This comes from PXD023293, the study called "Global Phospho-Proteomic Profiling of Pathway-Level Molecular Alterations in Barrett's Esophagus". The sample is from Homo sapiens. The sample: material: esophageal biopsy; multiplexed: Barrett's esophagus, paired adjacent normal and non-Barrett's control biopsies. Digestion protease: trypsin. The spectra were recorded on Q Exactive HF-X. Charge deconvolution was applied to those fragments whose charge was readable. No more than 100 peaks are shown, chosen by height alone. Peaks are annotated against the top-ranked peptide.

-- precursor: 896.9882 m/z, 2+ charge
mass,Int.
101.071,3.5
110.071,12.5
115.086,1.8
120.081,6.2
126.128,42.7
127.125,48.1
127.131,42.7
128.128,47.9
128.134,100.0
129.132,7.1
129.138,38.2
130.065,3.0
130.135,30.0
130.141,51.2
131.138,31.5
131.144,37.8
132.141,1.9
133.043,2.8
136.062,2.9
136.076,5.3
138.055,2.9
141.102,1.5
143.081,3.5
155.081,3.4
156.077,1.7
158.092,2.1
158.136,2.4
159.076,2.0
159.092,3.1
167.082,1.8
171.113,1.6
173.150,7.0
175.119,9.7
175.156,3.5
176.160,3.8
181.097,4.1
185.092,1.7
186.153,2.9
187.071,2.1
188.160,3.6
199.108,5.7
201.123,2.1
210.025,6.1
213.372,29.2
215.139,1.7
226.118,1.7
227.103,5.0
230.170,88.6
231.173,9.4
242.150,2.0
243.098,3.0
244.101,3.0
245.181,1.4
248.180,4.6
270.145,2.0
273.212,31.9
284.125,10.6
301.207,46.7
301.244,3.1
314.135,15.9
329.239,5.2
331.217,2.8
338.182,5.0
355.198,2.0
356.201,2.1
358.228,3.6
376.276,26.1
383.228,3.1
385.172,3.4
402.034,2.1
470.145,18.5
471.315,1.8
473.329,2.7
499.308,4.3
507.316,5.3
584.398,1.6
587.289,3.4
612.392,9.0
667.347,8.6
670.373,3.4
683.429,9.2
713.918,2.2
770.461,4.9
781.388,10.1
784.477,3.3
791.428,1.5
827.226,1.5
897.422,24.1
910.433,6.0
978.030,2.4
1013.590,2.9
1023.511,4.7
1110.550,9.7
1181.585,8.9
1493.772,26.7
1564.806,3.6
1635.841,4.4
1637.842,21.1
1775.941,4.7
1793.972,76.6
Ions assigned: 376.276: y1; 507.316: y2; 667.347: y3; 781.388: y4; 910.433: y5; 1023.511: y6; 1110.550: y7; 1181.585: y8; 301.207: b1; 499.308: b3; 612.392: b4; 683.429: b5; 770.461: b6; 273.212: a1; 471.315: a3; 584.398: a4; 383.228: int PTLA; 133.043: imm C(cam); 230.170: cleaved tag; 126.128: reporter; 127.125: reporter; 127.131: reporter; 128.128: reporter; 128.134: reporter; 129.132: reporter; 129.138: reporter; 130.135: reporter; 130.141: reporter; 131.138: reporter; 131.144: reporter; 132.141: reporter isotope; 231.173: cleaved tag isotope
Putative peptide: [TMT6plex]-APTLASLENC[Carbamidomethyl]MK[TMT6plex] - secure
Modifications: a TMT 6/10/11-plex tag on the N-terminus, carbamidomethylation on C10 and a TMT 6/10/11-plex tag on K12 | Formula: C71[13C]8H135N17[15N]2O23S2 | Theoretical neutral mass: 1791.9629 Da | Precursor mass error: -0.6 ppm | Intensity explained: 64% | Cleavages seen: 10 of 11 | Protein match: Translocation protein SEC63 homolog (SEC63, Q9UGP8) | Position in protein: 357-368 | Species: Homo sapiens | Neutral mass: 1791.962 Da | Stretches of unproven order: P2-T3